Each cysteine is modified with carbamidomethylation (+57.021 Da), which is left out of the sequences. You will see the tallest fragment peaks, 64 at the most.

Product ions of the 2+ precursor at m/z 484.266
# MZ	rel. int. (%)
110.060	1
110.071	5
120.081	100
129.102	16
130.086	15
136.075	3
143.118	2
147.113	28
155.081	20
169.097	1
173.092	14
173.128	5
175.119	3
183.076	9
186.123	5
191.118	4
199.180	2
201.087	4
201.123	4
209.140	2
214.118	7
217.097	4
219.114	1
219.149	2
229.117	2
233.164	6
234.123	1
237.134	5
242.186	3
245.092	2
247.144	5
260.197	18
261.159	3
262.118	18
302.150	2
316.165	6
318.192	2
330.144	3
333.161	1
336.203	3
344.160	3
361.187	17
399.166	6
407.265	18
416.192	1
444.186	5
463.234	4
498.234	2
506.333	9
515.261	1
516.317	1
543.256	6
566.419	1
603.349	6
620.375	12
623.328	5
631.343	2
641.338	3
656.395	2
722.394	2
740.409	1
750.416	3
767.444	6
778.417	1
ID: EAFNVFLK
Probability correct: 99%
Elemental formula: C47H70N10O12
Calculated mass: 966.5175 Da
Share of listed intensity explained: 76%
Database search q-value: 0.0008
Source protein: Uncharacterized protein LOC118279006 (LOC118279006, A0A9R0F3W3)
Stretches of unproven order: E1-A2
Marked peaks: F immonium 120.081, y1-H2O 129.102, y1-NH3 130.086, y1 147.113, a2 173.092, b2-H2O 183.076, internal-NV-CO 186.123, internal-AF-CO 191.118, b2 201.087, internal-NV 214.118, internal-AF 219.114, internal-VF-CO 219.149, internal-FL-CO 233.164, internal-FN-CO 234.123, y2-H2O 242.186, internal-VF 247.144, y2 260.197, internal-FL 261.159, internal-FN 262.118, b3-H2O 330.144, internal-FNV 361.187, y3 407.265, b4-H2O 444.186, y4 506.333, b5-H2O 543.256, y5-NH3 603.349, y5 620.375, y6-NH3 750.416, y6 767.444

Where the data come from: Species listed for the study: Spodoptera frugiperda and Trichoplusia ni. Enzymatic digestion was performed using trypsin. Note that fragments of known charge are reported as if singly charged.